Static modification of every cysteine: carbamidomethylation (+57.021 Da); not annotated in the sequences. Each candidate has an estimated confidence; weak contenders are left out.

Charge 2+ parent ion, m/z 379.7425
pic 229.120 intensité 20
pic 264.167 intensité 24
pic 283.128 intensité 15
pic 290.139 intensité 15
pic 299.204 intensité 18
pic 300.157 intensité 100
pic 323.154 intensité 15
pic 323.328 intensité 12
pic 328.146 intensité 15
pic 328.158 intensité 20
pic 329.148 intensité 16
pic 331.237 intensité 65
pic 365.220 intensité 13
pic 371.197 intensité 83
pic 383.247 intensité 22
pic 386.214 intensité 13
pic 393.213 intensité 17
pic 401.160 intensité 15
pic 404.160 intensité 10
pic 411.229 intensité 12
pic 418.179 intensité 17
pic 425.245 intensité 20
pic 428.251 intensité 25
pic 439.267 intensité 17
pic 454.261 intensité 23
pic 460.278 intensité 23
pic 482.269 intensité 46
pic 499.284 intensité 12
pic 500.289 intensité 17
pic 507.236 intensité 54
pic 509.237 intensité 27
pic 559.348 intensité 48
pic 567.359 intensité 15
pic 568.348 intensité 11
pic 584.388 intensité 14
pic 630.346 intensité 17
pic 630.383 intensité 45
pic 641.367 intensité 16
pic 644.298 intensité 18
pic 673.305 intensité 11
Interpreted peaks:
  331.237 y(3)
  460.278 y(4)
  559.348 y(5)
  630.383 y(6)
  299.204 b(3)
  428.251 b(4)
  499.284 b(5)
  411.229 b(4)-NH3
  482.269 b(5)-NH3
  300.157 AVE internal
Sequences that fit:
1. KAVEAIK [0.65]
2. KAVEALK [0.30]
Observed mass: 757.470 Da

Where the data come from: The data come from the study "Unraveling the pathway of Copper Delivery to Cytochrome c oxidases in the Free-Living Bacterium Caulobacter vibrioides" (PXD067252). Sample organism: Caulobacter vibrioides NA1000. Conditions of this sample: strain: NA1000; material: whole cells. Digestion protease: trypsin. Measurements were performed with timsTOF Pro as the instrument.